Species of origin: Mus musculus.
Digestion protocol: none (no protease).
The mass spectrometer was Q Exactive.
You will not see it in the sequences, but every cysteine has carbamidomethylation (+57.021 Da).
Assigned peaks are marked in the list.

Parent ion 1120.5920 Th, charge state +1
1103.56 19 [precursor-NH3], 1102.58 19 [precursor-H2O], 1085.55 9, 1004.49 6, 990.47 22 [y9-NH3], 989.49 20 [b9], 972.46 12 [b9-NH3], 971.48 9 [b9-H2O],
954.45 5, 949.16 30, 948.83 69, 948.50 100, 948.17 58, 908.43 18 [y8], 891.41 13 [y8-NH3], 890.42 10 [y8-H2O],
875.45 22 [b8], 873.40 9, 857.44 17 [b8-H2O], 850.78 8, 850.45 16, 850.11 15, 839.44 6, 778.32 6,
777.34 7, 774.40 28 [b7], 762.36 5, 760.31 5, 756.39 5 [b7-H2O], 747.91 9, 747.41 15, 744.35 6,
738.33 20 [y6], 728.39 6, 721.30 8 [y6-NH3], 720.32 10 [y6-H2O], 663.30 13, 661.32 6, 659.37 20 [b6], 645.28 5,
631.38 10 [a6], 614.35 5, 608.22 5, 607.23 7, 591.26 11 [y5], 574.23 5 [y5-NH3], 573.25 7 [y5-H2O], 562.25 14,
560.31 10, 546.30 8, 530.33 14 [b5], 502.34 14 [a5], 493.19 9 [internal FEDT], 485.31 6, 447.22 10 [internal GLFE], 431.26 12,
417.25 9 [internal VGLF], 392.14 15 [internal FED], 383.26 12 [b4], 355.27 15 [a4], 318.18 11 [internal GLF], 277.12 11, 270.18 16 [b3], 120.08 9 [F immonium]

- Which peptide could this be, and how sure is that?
  LVGLFEDTNL
Reliability: 99%

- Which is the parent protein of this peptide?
  Histone H3.3 (H3-3a, P84244), residues 101 to 110 (other genes whose proteins hold it: 9).

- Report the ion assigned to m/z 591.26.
  The signal at m/z 591.26 corresponds to y5, namely the last 5 residues (EDTNL), charge 1+.

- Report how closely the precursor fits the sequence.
  Error in ppm: +3.2 (calculated m/z 1120.5885).

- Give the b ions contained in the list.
  b3, b4, b5, b6, b7, b8 and b9.